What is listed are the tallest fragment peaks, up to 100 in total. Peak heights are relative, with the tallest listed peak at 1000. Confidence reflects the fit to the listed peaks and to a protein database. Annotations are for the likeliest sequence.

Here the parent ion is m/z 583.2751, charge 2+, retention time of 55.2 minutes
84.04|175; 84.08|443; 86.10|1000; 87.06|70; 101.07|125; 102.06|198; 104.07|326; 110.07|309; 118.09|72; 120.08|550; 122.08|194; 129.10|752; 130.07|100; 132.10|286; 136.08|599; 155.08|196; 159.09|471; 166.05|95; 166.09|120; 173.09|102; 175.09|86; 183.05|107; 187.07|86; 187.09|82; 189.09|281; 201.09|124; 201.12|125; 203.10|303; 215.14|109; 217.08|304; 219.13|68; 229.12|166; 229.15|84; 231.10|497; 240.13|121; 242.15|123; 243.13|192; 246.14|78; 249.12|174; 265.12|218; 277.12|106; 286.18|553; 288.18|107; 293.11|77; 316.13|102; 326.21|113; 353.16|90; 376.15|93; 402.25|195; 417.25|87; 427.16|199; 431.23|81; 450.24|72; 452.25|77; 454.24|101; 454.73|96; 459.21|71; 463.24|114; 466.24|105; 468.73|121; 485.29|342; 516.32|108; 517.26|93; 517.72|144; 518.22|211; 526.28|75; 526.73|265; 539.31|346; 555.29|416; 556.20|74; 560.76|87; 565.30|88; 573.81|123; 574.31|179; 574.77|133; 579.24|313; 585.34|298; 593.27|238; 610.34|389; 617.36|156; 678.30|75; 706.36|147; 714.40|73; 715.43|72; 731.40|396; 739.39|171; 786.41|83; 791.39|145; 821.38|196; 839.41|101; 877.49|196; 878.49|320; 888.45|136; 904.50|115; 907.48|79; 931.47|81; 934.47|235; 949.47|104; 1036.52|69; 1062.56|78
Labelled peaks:
* 132.10 = y1 +L
* 246.14 = y2 +N
* 402.25 = y3 +R
* 539.31 = y4 +H
* 610.34 = y5 +A
* 739.39 = y6 +E
* 463.24 = y7++ +W
* 427.16 = b3 +[Gln->pyro-Glu]-QEW
* 556.20 = b4 +E
* 229.12 = y2-NH3
* 84.04 = a1
* 86.10 = immonium L/I
* 87.06 = immonium N
* 101.07 = immonium Q
* 102.06 = immonium E
* 110.07 = immonium H
* 159.09 = immonium W
First choice: [Gln->pyro-Glu]-QEWEAHRNL
Probability correct: 99%
PTMs: cyclisation to pyroglutamate on the N-terminus; Elemental formula: C51H72N16O16; Monoisotopic mass: 1164.5312 Da; Error: +3.8 ppm; Share of listed intensity explained: 23%; Species: Homo sapiens; Precursor neutral mass: 1164.536 Da

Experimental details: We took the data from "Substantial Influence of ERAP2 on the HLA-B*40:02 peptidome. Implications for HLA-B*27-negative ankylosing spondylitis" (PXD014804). Source species: Homo sapiens. Sample conditions: strain: HMy2.C1R transfected with HLA-B*40:02; material: B lymphoblastoid cells; extract: HLA class I-bound peptides (W6/32 immunoaffinity, acid elution). Enzyme field: none; sample not digested. Run on Q Exactive, fragmented with HCD.